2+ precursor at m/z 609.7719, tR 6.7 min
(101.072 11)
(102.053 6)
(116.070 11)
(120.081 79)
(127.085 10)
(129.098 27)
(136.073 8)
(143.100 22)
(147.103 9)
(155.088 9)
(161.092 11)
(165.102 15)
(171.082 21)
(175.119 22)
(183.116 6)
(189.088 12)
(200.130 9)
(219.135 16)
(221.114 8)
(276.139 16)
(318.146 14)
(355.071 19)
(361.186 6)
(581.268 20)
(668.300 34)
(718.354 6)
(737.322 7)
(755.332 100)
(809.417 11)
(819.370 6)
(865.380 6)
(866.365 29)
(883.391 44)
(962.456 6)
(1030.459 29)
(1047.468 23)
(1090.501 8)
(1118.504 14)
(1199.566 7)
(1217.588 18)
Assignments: y1 at 175.119 | y3 at 361.186 | y5 at 581.268 | y6 at 668.300 | y7 at 755.332 | y8 at 883.391 | y9 at 1030.459 | b2 at 189.088 | y7-H2O at 737.322 | y8-H2O at 865.380 | y8-NH3 at 866.365 | b3-H2O at 318.146 | a2 at 161.092 | Q immonium at 101.072 | F immonium at 120.081
Interpretation: STFQSSGYADR
Estimated probability: 0.99
Mods: none
Calculated mass: 1217.5313 Da
Error: -1.7 ppm
Stretches of unproven order: S1-T2, G7-Y8, A9-D10

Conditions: The protease used was trypsin.